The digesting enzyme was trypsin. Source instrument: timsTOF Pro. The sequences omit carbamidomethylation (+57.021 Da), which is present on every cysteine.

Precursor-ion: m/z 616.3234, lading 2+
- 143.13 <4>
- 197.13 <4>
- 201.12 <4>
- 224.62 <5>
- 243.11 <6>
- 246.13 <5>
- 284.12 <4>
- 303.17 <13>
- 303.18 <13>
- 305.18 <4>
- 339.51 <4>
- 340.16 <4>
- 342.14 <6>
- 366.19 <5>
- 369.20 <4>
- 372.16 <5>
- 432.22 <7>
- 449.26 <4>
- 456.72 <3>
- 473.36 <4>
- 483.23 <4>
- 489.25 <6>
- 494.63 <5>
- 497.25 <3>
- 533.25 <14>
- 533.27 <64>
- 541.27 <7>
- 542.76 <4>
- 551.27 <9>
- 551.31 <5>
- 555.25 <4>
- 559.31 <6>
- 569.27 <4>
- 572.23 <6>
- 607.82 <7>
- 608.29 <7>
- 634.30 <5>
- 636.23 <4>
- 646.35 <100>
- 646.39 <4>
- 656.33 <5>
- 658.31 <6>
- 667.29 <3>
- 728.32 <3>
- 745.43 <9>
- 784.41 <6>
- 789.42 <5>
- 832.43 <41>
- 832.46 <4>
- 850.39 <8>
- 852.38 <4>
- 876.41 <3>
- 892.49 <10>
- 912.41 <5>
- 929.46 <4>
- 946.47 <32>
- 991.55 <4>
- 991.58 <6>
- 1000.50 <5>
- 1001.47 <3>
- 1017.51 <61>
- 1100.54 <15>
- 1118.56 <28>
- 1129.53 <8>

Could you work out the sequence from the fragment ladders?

The precursor at m/z 616.3234 with charge 2+ has a neutral mass of 1230.632 Da.

y ladder, read from the C-terminal end, beginning with water plus a proton (19.018):
y2 303.17: +284.15 = a gap that fits Q + R (order open)
y3 432.22: +129.05 = E
y4 533.27: +101.05 = T
y5 646.35: +113.08 = L/I
y6 832.43: +186.08 = W
y7 946.47: +114.04 = N
y8 1017.51: +71.04 = A
y9 1118.56: +101.05 = T
From the end of the y ladder to the whole peptide (MH+): 113.08 = L/I

That gives LTANWLTE<284.15>; these steps do not settle the rest. Each L may be isoleucine.

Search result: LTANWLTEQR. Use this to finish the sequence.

Gap 284.15 -> QR (284.160)
Whole peptide: calculated 1230.636 Da, measured 1230.632.

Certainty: 99%
Peaks accounted for: 197.13 = b2-H2O, 303.17 = y2, 432.22 = y3, 533.27 = y4, 551.27 = y9-NH3++, 569.27 = b5-NH3, 607.82 = p-NH3++, 646.35 = y5, 832.43 = y6, 929.46 = b8, 946.47 = y7, 1017.51 = y8, 1100.54 = y9-H2O, 1118.56 = y9